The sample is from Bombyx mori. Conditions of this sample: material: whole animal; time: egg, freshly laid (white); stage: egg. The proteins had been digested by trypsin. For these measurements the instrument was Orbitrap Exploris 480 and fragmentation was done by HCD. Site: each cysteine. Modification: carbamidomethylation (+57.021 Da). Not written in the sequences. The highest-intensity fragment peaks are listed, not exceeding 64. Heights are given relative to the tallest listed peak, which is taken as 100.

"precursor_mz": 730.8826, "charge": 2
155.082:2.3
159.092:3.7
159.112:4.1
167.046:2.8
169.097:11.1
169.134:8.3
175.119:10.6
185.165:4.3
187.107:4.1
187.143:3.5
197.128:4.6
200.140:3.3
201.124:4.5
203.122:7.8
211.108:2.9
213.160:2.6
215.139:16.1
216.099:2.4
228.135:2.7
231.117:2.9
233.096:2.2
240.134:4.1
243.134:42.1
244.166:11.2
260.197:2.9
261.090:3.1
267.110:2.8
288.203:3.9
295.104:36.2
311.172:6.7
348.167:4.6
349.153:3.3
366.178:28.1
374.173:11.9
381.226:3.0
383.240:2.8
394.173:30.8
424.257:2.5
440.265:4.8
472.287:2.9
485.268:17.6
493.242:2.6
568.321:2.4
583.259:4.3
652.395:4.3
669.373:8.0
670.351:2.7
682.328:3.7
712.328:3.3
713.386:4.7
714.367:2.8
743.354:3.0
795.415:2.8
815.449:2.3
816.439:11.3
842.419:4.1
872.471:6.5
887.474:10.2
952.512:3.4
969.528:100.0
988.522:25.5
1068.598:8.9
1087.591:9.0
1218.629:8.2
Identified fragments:
ion	m/z
a2	215.139
b2	243.134
b3	374.173
y3	383.240
y4	440.265
y5	568.321
y6	669.373
y7	816.439
y8	887.474
y9	988.522
y10	1087.591
y11	1218.629
Putative peptide: IEMVTAFTQGHVK
Conf.: near certain
Elemental formula: C65H105N17O19S
Precursor error: +0.9 ppm